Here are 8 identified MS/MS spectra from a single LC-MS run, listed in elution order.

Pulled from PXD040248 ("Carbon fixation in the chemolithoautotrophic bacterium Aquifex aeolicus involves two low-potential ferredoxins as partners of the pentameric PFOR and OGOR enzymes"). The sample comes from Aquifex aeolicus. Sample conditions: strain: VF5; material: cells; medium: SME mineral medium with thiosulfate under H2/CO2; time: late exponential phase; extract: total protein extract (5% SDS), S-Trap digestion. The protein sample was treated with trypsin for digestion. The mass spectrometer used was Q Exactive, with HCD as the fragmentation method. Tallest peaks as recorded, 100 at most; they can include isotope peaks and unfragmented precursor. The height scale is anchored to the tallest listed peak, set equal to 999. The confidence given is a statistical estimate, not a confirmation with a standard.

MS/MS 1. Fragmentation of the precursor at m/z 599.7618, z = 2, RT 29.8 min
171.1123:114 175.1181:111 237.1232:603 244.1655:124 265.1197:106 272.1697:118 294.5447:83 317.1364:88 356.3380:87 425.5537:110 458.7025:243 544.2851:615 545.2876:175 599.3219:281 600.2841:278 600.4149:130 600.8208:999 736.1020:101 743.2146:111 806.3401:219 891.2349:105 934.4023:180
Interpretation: TYQM[Oxidation]DPANSR
Confidence in the match: 0.90
Precursor mass error: +0.5 ppm
Share of listed intensity explained: 45%
Fragment annotation: 175.1181 = y(1), 237.1232 = a(2), 265.1197 = b(2), 458.7025 = y(8)-H2O^2+, 544.2851 = y(5), 545.2876 = y(5) isotope, 806.3401 = y(7), 934.4023 = y(8)

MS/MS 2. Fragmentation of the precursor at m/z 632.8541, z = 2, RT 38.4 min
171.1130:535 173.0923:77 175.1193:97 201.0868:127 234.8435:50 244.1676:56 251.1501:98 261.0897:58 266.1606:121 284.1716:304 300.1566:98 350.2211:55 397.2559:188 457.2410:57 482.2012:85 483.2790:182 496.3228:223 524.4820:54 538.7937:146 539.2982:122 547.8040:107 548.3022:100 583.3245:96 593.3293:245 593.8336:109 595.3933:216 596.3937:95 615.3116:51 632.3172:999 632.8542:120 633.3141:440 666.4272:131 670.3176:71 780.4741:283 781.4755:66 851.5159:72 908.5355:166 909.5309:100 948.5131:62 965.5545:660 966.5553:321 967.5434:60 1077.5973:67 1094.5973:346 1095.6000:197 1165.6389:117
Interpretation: VAEGGANAVVLHK
Confidence in the match: 0.99
Precursor mass error: +0.1 ppm
Share of listed intensity explained: 70%
Fragment annotation: 171.1130 = b(2), 173.0923 = int(AE-CO), 201.0868 = int(AE), 251.1501 = int(LH), 266.1606 = y(2)-H2O, 284.1716 = y(2), 300.1566 = b(3), 350.2211 = int(VLH), 397.2559 = y(3), 483.2790 = y(10)^2+, 496.3228 = y(4), 538.7937 = y(11)-H2O^2+, 539.2982 = y(11)-H2O^2+ isotope, 547.8040 = y(11)^2+, 548.3022 = y(11)^2+ isotope, 583.3245 = y(12)^2+, 595.3933 = y(5), 596.3937 = y(5) isotope, 632.8542 = prec^2+, 666.4272 = y(6), 670.3176 = b(8), 780.4741 = y(7), 781.4755 = y(7) isotope, 851.5159 = y(8), 908.5355 = y(9), 909.5309 = y(9) isotope, 948.5131 = y(10)-NH3, 965.5545 = y(10), 966.5553 = y(10) isotope, 1094.5973 = y(11), 1095.6000 = y(11) isotope, 1165.6389 = y(12)

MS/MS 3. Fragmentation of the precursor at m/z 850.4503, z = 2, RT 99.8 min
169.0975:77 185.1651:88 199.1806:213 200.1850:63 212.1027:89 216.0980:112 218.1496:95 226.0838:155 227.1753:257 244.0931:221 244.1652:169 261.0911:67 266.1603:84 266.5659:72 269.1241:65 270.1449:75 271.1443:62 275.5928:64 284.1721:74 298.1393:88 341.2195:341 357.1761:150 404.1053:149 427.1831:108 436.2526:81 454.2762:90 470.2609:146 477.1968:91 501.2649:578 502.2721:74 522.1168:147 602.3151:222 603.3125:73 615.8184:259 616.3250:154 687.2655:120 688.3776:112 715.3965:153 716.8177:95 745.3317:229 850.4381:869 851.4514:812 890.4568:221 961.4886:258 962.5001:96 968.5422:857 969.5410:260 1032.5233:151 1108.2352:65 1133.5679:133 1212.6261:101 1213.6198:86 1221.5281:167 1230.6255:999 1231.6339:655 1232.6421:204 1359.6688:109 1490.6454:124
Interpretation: ILNEPTAAAMAYGLHK
Confidence in the match: 0.90
Precursor mass error: +5.7 ppm
Share of listed intensity explained: 47%
Fragment annotation: 199.1806 = a(2), 200.1850 = a(2) isotope, 216.0980 = int(NE-CO), 226.0838 = int(NE-H2O), 227.1753 = b(2), 244.0931 = int(NE), 266.1603 = y(2)-H2O, 270.1449 = int(PTA), 284.1721 = y(2), 341.2195 = b(3), 357.1761 = int(LNE), 454.2762 = y(4), 470.2609 = b(4), 615.8184 = y(12)^2+, 616.3250 = y(12)^2+ isotope, 688.3776 = y(6), 890.4568 = y(8), 961.4886 = y(9), 962.5001 = y(9) isotope, 1032.5233 = y(10), 1133.5679 = y(11), 1212.6261 = y(12)-H2O, 1213.6198 = y(12)-H2O isotope, 1230.6255 = y(12), 1231.6339 = y(12) isotope, 1232.6421 = y(12) 2nd isotope, 1359.6688 = y(13)

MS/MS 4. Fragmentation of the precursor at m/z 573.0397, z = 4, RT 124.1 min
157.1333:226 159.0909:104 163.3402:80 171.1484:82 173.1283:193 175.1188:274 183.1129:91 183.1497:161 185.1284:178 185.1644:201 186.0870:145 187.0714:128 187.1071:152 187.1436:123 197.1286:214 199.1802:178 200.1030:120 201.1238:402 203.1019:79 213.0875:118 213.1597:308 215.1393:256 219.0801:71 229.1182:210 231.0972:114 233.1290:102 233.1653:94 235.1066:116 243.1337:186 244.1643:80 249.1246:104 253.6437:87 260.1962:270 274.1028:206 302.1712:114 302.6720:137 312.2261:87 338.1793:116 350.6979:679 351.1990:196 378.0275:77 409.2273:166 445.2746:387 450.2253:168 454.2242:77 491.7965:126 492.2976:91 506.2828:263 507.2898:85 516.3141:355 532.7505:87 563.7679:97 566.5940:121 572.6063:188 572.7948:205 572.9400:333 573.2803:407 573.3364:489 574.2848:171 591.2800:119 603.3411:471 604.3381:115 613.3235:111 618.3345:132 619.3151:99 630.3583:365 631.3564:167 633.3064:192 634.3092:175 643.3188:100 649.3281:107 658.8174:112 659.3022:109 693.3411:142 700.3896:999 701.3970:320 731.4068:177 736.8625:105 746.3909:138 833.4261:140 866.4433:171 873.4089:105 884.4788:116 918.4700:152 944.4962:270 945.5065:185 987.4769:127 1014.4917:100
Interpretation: SGETEDTFISHLAVATNAGQIK
Confidence in the match: 0.90
Precursor mass error: +0.5 ppm
Share of listed intensity explained: 17%
Fragment annotation: 260.1962 = y(2), 274.1028 = b(3), 445.2746 = y(4), 516.3141 = y(5), 603.3411 = y(12)-NH3^2+, 613.3235 = y(6)-NH3, 630.3583 = y(6), 631.3564 = y(6) isotope, 659.3022 = b(12)^2+, 731.4068 = y(7), 884.4788 = y(9)-NH3

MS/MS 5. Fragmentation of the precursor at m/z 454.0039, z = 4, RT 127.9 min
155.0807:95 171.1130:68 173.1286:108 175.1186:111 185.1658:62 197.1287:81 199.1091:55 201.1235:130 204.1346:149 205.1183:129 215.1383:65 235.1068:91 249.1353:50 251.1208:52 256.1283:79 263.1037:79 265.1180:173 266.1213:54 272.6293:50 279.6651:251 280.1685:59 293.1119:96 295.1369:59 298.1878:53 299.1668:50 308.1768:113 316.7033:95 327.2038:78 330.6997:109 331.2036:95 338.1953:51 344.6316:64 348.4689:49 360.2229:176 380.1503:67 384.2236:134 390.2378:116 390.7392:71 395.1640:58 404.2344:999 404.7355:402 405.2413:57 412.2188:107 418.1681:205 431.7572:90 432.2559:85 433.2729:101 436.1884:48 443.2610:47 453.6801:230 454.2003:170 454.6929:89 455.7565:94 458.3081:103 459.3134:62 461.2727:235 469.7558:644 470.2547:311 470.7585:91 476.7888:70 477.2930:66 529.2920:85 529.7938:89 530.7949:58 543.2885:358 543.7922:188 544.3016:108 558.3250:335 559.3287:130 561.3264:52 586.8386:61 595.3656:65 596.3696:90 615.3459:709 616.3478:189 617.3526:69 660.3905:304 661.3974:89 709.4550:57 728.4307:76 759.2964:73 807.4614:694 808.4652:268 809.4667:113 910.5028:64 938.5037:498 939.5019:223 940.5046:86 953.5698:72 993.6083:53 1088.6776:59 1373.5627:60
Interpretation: HRPIGVFMFLGPTGVGK
Confidence in the match: 0.99
Precursor mass error: -0.2 ppm
Share of listed intensity explained: 66%
Fragment annotation: 155.0807 = int(GP), 171.1130 = int(IG), 199.1091 = int(PT), 204.1346 = y(2), 256.1283 = int(GPT), 279.6651 = y(6)^2+, 280.1685 = y(6)^2+ isotope, 308.1768 = y(7)^2+, 330.6997 = b(6)^2+, 331.2036 = b(6)^2+ isotope, 360.2229 = y(4), 404.2344 = b(7)^2+, 404.7355 = b(7)^2+ isotope, 405.2413 = b(7)^2+ 2nd isotope, 412.2188 = int(PTGVG), 443.2610 = y(5)-H2O, 461.2727 = y(5), 469.7558 = b(8)^2+, 470.2547 = b(8)^2+ isotope, 470.7585 = b(8)^2+ 2nd isotope, 543.2885 = b(9)^2+, 543.7922 = b(9)^2+ isotope, 544.3016 = b(5)-NH3, 558.3250 = y(6), 559.3287 = y(6) isotope, 561.3264 = b(5), 615.3459 = y(7), 616.3478 = y(7) isotope, 617.3526 = y(7) 2nd isotope, 660.3905 = b(6), 661.3974 = b(6) isotope, 728.4307 = y(8), 807.4614 = b(7), 808.4652 = b(7) isotope, 809.4667 = b(7) 2nd isotope, 910.5028 = a(8), 938.5037 = b(8), 939.5019 = b(8) isotope, 940.5046 = b(8) 2nd isotope

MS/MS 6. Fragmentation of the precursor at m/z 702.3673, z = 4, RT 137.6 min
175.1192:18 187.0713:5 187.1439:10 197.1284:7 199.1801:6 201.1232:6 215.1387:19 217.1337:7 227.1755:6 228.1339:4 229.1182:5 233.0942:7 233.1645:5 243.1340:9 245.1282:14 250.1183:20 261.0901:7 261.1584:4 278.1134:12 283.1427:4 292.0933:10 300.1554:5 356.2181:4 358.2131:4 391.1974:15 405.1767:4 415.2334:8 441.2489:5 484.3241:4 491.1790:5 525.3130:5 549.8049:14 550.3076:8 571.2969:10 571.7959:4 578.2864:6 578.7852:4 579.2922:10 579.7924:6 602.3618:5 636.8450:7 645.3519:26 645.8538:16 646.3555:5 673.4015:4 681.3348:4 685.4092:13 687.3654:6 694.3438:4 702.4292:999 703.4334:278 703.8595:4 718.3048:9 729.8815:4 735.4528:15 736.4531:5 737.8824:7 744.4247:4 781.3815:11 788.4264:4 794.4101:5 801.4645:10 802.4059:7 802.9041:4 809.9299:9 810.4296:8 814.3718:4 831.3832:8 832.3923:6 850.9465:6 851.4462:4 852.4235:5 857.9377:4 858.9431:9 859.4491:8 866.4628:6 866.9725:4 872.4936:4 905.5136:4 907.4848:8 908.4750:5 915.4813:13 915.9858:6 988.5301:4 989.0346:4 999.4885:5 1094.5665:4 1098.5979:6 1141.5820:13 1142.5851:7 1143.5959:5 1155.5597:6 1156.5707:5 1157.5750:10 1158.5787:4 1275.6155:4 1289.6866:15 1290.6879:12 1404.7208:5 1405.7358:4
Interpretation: METEINLPFITIDPNTNQPLHLQK
Confidence in the match: 0.99
Precursor mass error: +1.1 ppm
Share of listed intensity explained: 10%
Fragment annotation: 233.0942 = a(2), 261.0901 = b(2), 358.2131 = int(LPF), 491.1790 = b(4), 525.3130 = y(4), 636.8450 = y(11)-NH3^2+, 645.3519 = y(11)^2+, 645.8538 = y(11)^2+ isotope, 646.3555 = y(11)^2+ 2nd isotope, 687.3654 = int(PFITID), 694.3438 = y(12)-NH3^2+, 718.3048 = b(6), 735.4528 = y(6), 736.4531 = y(6) isotope, 809.9299 = y(14)^2+, 810.4296 = y(14)^2+ isotope, 814.3718 = b(7)-NH3, 831.3832 = b(7), 832.3923 = b(7) isotope, 866.4628 = y(15)^2+, 988.5301 = y(17)^2+, 989.0346 = y(17)^2+ isotope, 1289.6866 = y(11), 1290.6879 = y(11) isotope, 1404.7208 = y(12), 1405.7358 = y(12) isotope

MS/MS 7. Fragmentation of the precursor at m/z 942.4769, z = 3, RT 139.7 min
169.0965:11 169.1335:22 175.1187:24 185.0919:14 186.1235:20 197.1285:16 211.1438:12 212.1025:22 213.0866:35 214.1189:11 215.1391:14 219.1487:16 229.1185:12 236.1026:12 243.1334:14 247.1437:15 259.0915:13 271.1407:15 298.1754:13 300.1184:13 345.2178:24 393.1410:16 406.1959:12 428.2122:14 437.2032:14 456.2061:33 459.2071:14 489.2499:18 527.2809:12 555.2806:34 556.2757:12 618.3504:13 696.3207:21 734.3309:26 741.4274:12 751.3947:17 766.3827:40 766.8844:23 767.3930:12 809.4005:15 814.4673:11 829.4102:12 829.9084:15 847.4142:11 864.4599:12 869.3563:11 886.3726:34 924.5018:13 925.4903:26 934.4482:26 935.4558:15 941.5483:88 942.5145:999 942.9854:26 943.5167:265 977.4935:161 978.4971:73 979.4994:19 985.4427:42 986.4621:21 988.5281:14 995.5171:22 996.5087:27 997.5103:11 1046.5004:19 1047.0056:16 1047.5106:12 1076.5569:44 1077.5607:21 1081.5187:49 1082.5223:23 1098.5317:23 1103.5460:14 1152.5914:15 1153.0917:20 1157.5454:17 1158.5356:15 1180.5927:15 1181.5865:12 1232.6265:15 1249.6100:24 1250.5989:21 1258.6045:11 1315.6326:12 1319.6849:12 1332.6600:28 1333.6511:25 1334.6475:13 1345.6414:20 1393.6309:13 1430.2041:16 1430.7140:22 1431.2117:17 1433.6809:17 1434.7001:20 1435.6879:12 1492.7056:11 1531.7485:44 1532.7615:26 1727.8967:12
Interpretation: EDNIEADVVIPVPDSGVVPALGYAEEK
Confidence in the match: 0.90
Precursor mass error: +2.5 ppm
Share of listed intensity explained: 25%
Fragment annotation: 300.1184 = int(PDS), 428.2122 = int(NIEA), 456.2061 = int(PDSGV), 459.2071 = y(4)-NH3, 489.2499 = y(9)^2+, 696.3207 = y(6), 766.3827 = y(15)^2+, 766.8844 = y(15)^2+ isotope, 767.3930 = y(15)^2+ 2nd isotope, 809.4005 = y(7), 864.4599 = y(17)^2+, 869.3563 = b(8)-NH3, 886.3726 = b(8), 977.4935 = y(9), 978.4971 = y(9) isotope, 979.4994 = y(9) 2nd isotope, 985.4427 = b(9), 1076.5569 = y(10), 1077.5607 = y(10) isotope, 1081.5187 = b(10)-NH3, 1082.5223 = b(10)-NH3 isotope, 1098.5317 = b(10), 1232.6265 = y(12), 1319.6849 = y(13), 1434.7001 = y(14), 1531.7485 = y(15), 1532.7615 = y(15) isotope, 1727.8967 = y(17)

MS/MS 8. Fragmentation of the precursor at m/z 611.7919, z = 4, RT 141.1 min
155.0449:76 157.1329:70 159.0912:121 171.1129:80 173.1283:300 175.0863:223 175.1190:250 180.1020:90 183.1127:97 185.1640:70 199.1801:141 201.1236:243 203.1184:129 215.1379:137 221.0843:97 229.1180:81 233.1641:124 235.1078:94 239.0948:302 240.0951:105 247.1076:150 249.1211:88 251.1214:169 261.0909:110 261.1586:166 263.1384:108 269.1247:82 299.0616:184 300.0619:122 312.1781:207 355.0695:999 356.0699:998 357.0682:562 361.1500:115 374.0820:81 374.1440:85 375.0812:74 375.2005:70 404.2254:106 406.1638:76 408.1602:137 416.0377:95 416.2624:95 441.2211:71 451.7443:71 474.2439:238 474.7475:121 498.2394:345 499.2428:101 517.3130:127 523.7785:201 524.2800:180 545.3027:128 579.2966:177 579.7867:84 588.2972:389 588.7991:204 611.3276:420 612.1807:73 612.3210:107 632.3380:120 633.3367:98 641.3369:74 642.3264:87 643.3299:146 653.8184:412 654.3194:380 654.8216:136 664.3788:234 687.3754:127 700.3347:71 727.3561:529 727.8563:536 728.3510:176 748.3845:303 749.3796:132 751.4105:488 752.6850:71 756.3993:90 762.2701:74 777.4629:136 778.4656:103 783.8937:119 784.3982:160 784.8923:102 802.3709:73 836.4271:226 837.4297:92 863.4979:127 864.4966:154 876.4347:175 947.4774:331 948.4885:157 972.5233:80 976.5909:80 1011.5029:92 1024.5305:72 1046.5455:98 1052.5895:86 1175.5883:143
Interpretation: GNW[Oxidation]FEEVLFMEVAQHIGEHR
Confidence in the match: 0.99
Precursor mass error: +0.2 ppm
Share of listed intensity explained: 37%
Fragment annotation: 155.0449 = b(2)-NH3, 159.0912 = Imm-W, 175.1190 = y(1), 312.1781 = y(2), 374.1440 = b(3), 408.1602 = int(FME), 441.2211 = y(3), 474.2439 = y(8)^2+, 474.7475 = y(8)^2+ isotope, 498.2394 = y(4), 499.2428 = y(4) isotope, 523.7785 = y(9)^2+, 524.2800 = y(9)^2+ isotope, 579.2966 = y(10)-H2O^2+, 579.7867 = y(10)-NH3^2+, 588.2972 = y(10)^2+, 588.7991 = y(10)^2+ isotope, 653.8184 = y(11)^2+, 654.3194 = y(11)^2+ isotope, 654.8216 = y(11)^2+ 2nd isotope, 727.3561 = y(12)^2+, 727.8563 = y(12)^2+ isotope, 748.3845 = y(6), 762.2701 = b(6)-NH3, 783.8937 = y(13)^2+, 784.3982 = y(13)^2+ isotope, 876.4347 = y(7), 947.4774 = y(8), 948.4885 = y(8) isotope, 1046.5455 = y(9), 1175.5883 = y(10)